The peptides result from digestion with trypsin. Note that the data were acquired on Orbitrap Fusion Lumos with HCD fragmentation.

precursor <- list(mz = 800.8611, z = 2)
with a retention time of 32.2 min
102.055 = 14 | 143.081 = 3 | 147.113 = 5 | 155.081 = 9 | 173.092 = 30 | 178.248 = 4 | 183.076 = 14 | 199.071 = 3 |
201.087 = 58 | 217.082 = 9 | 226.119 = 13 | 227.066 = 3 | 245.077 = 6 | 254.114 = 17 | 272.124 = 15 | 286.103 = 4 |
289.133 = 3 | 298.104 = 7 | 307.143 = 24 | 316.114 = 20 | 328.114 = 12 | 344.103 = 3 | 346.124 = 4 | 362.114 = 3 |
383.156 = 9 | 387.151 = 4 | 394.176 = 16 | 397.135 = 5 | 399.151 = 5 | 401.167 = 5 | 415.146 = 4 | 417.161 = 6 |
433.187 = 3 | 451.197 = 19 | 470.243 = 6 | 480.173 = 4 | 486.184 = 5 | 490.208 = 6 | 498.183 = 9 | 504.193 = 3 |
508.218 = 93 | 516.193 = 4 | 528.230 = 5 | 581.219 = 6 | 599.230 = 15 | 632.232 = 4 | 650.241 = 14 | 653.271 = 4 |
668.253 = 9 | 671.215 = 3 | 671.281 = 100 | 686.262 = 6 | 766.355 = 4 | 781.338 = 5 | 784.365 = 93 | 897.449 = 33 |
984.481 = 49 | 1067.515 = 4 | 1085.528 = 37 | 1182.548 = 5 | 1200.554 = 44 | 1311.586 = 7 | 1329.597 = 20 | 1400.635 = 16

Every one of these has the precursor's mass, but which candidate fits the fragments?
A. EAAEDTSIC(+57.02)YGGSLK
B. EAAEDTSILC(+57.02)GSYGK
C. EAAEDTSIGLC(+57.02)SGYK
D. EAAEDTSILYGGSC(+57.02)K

(D)
Compare the matched b and y ions: 12 for A, 13 for B, 12 for C and 17 for D.

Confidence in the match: 0.99
Annotation:
- 671.281: y(6)
- 508.218: y(5)
- 784.365: y(7)
- 201.087: b(2)
- 984.481: y(9)
- 1200.554: y(11)
- 1085.528: y(10)
- 897.449: y(8)
- 173.092: a(2)
- 307.143: y(2)
- 1329.597: y(12)
- 316.114: int AED
- 451.197: y(4)
- 254.114: b(3)-H2O
- 394.176: y(3)
- 1400.635: y(13)
- 272.124: b(3)
- 599.230: b(6)-H2O
- 183.076: b(2)-H2O
- 102.055: a(1)
- 328.114: int EDT-H2O
- 498.183: b(5)-H2O
- 383.156: b(4)-H2O
- 217.082: int DT
- 298.104: int AED-H2O
- 1311.586: y(12)-H2O
- 245.077: int ED
- 417.161: int AEDT
- 490.208: y(5)-H2O
- 686.262: b(7)-H2O
- 1182.548: y(11)-H2O
- 401.167: b(4)
- 147.113: y(1)
- 346.124: int EDT
- 653.271: y(6)-H2O
- 387.151: int AAED
- 1067.515: y(10)-H2O
- 516.193: b(5)
- 766.355: y(7)-H2O
- 227.066: int ED-H2O
- 143.081: int AA
- 433.187: y(4)-H2O
- 362.114: int GGSC(+57.02)
- 289.133: y(2)-H2O
- 199.071: int DT-H2O